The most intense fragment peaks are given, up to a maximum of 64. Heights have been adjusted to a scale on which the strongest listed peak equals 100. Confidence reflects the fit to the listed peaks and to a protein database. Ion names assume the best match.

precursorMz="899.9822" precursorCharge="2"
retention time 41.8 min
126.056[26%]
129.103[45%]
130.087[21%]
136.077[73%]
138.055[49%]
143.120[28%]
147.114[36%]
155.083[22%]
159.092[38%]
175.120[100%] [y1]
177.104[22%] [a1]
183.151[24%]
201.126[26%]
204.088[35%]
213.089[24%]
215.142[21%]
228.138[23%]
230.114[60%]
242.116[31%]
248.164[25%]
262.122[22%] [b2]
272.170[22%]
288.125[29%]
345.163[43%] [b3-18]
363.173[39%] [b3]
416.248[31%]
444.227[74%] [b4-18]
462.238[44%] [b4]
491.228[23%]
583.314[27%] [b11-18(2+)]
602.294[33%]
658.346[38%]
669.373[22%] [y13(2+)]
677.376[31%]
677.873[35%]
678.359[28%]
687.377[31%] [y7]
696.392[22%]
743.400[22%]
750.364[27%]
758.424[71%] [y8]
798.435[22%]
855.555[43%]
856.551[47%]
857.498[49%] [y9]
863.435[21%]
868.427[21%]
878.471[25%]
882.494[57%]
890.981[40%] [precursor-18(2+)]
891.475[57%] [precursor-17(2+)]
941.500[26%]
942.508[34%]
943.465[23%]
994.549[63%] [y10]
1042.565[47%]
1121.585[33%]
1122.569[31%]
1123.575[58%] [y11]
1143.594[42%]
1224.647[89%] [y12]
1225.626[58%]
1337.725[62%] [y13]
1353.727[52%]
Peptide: (cam)-FGTVLTEHVAAAELGAR
Chance of being right: 0.70
Precursor neutral mass: 1797.950 Da

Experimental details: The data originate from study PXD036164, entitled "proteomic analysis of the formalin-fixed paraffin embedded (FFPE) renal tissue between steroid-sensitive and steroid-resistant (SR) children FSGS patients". The biological material was derived from Homo sapiens. Sample conditions: material: kidney biopsy, formalin-fixed paraffin-embedded; clinical group: focal segmental glomerulosclerosis (children). The protein sample was treated with trypsin for digestion. Instrument used: Q Exactive HF. Fragmentation used: HCD.